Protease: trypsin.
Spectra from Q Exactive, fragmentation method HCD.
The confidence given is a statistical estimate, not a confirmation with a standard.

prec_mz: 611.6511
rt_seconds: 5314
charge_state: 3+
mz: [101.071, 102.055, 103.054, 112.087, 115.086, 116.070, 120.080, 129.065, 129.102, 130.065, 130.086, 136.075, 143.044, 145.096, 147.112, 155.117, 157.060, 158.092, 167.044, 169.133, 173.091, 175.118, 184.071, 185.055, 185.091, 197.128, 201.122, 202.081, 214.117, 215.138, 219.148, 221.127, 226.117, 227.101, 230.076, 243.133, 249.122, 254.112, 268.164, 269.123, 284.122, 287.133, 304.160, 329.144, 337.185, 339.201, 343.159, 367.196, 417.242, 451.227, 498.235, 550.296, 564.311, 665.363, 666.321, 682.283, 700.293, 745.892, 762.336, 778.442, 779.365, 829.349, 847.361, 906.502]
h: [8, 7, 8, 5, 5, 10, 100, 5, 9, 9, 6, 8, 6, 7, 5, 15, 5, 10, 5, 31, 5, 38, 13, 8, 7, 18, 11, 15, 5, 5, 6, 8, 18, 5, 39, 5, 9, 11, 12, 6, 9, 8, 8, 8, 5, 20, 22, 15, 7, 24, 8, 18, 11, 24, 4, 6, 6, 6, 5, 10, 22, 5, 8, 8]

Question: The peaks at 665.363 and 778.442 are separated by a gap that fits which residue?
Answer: Delta = 113.079; match: leucine or isoleucine (L/I) (residue mass 113.084).

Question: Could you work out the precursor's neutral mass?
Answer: From (m/z − 1.00728) × 3 we get 1831.931 Da.

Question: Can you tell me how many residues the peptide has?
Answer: A total of 16 residues.

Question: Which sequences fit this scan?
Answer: NDIPVASTEQITFLER [secure, 99%]

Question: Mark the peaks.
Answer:
- 101.071: imm(Q)
- 102.055: imm(E)
- 112.087: imm(R-17)
- 120.080: imm(F)
- 158.092: y1-17
- 175.118: y1
- 202.081: a2
- 230.076: b2
- 268.164: internal PVA
- 287.133: y2-17
- 304.160: y2
- 343.159: b3
- 417.242: y3
- 564.311: y4
- 665.363: y5
- 745.892: y13^2
- 778.442: y6
- 906.502: y7

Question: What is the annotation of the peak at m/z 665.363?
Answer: The m/z 665.363 peak is y5, meaning the last 5 residues (TFLER), charge 1+.

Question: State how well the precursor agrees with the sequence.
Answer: Calculated m/z 611.6511 implies an error of -0.1 ppm.

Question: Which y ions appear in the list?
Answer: y1, y2, y3, y4, y5, y6, y7 and y13.